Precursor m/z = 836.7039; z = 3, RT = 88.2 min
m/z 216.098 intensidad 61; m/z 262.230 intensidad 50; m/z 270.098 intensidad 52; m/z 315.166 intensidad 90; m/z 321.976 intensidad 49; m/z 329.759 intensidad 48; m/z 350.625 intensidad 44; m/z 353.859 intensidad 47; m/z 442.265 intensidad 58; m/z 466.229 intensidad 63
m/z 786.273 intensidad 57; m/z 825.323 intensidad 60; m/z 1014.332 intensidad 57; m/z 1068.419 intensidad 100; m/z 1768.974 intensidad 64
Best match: TNVVYQPTSSSLYGGEDEDGDFK
Reliability: uncertain, 60%
Other contenders: something unlisted - uncertain, 40%
Measured neutral mass: 2507.090 Da
Fragment assignments: y10 at 1068.42, b3 at 315.17, y4 at 466.23, b2 at 216.10, y7 at 825.32

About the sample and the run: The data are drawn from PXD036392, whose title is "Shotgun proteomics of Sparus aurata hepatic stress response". Organism(s): Sparus aurata. Peptides were generated by digestion with trypsin. These spectra were measured on Q Exactive.